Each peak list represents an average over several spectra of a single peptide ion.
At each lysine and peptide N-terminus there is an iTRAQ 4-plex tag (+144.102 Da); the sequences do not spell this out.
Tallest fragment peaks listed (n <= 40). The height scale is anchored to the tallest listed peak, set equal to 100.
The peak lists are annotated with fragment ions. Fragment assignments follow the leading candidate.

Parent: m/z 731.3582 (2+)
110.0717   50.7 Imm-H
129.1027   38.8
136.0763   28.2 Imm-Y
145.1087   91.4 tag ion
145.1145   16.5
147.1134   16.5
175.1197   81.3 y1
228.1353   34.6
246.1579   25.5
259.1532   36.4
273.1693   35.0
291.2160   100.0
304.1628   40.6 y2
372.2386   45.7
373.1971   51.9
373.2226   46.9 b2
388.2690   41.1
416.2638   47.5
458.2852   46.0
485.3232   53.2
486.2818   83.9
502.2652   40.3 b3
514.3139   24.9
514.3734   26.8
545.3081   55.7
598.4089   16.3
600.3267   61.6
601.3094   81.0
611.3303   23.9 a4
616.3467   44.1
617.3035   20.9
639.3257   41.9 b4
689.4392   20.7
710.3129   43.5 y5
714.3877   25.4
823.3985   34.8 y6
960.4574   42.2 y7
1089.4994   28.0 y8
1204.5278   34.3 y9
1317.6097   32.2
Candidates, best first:
1. IDEHIYNEER - 99%
Formula: C60[13C]3H96N17[15N]O22
Theoretical neutral mass: 1460.7018 Da
Residues whose order the peaks leave open: Y6-E8

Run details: Material from Plasmodium falciparum was analysed. Fragmented by HCD.